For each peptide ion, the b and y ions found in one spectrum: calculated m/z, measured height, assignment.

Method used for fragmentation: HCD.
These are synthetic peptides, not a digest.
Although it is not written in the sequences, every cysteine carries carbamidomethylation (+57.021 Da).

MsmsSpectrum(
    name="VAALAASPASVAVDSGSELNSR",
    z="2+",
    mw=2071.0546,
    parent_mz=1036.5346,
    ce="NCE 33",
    mz=np.array([171.113,175.119,242.150,262.151,355.234,376.194,426.271,489.278,497.308,584.340,762.374,849.406,964.433,1063.501,1134.539,1233.607,1320.639,1391.676,1488.729,1575.761,1646.798,1717.835]),
    intensity=np.array([19,13,52,6,15,5,18,7,14,8,8,54,26,18,45,13,11,8,100,34,19,10]),
    ion=["b2+","y1+","b3+","y2+","b4+","y3+","b5+","y4+","b6+","b7+","y7+","y8+","y9+","y10+","y11+","y12+","y13+","y14+","y15+","y16+","y17+","y18+"]
)

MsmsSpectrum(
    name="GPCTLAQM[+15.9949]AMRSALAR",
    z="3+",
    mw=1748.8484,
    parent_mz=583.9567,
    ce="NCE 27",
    mz=np.array([155.081,175.119,315.112,337.209,416.160,430.277,438.248,511.765,529.244,575.795,600.281,611.313,660.797,667.855,718.379,798.394]),
    intensity=np.array([19,9,25,2,5,2,2,8,6,26,2,100,2,60,89,75]),
    ion=["b2+","y1+","b3+","y6++","b4+","y4+","y8++","y9++","b5+","y10++","b6+","y11++","b12++","y12++","y13++","y14++"]
)

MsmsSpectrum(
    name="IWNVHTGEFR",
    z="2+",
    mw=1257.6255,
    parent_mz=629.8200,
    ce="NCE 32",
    mz=np.array([175.119,300.171,322.187,373.683,414.214,423.217,451.230,480.238,508.251,513.282,542.764,573.278,609.299,650.341,746.358,751.389,808.410,845.426,937.453,959.469,1084.521,1145.549]),
    intensity=np.array([13,62,51,26,64,10,2,35,27,7,1,58,57,5,100,3,1,33,3,80,1,8]),
    ion=["y1+","b2+","y2+","y6++","b3+","y7++","y3+","y8++","y4+","b4+","b9++","y9++","y5+","b5+","y6+","b6+","b7+","y7+","b8+","y8+","b9+","y9+"]
)

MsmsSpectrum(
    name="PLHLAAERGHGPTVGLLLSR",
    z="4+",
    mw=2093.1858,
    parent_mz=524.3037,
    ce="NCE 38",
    mz=np.array([175.119,211.144,262.151,348.203,361.533,375.235,380.540,446.574,461.287,488.319,532.324,541.796,570.307,601.403,618.833,628.690,658.425,669.357,747.402,757.493,781.942,817.460,858.541,874.002,1082.585]),
    intensity=np.array([39,21,32,34,8,93,7,4,7,95,6,13,45,23,3,4,100,11,21,17,6,20,9,9,3]),
    ion=["y1+","b2+","y2+","b3+","b10+++","y3+","b11+++","b13+++","b4+","y4+","b5+","b10++","b11++","y5+","b12++","y18+++","y6+","b13++","b15++","y7+","y15++","y16++","y8+","y17++","b10+"]
)

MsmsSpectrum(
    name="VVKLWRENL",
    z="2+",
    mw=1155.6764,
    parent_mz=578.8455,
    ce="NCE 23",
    mz=np.array([132.102,199.144,246.145,327.239,375.187,391.755,440.323,456.277,479.777,513.298,529.311,531.289,626.402,717.368,782.504,830.452,911.546,958.547,1025.589,1057.615]),
    intensity=np.array([1,13,1,7,1,1,15,1,100,10,17,7,3,37,2,42,2,31,1,1]),
    ion=["y1+","b2+","y2+","b3+","y3+","b6++","b4+","b7++","y7++","b8++","y8++","y4+","b5+","y5+","b6+","y6+","b7+","y7+","b8+","y8+"]
)

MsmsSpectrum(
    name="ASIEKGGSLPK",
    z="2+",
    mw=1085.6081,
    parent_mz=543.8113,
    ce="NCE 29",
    mz=np.array([147.113,159.076,244.166,464.777,508.293,558.325,686.420,815.462,843.457]),
    intensity=np.array([79,30,100,63,51,49,57,39,65]),
    ion=["y1+","b2+","y2+","y9++","y10++","y6+","y7+","y8+","b9+"]
)

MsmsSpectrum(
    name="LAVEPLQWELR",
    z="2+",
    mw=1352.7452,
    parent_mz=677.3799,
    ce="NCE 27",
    mz=np.array([175.119,185.128,284.197,288.203,366.195,413.239,417.246,422.737,471.264,510.292,535.785,585.319,603.325,620.838,623.376,731.383,751.435,844.468,937.514,941.520,1066.557,1070.563,1169.631,1179.641,1240.668]),
    intensity=np.array([3,30,24,4,1,20,4,1,51,1,6,4,11,2,1,7,2,4,1,100,1,26,11,1,2]),
    ion=["y1+","b2+","b3+","y2+","y5++","b4+","y3+","y6++","y7++","b5+","y8++","y9++","y4+","y10++","b6+","y5+","b7+","y6+","b8+","y7+","b9+","y8+","y9+","b10+","y10+"]
)

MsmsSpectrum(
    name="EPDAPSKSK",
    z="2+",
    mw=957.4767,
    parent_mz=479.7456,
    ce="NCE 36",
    mz=np.array([147.113,234.145,273.666,309.184,362.240,415.224,449.272,546.325,617.362,732.389]),
    intensity=np.array([18,18,14,3,13,6,16,100,14,20]),
    ion=["y1+","y2+","y5++","y6++","y3+","y8++","y4+","y5+","y6+","y7+"]
)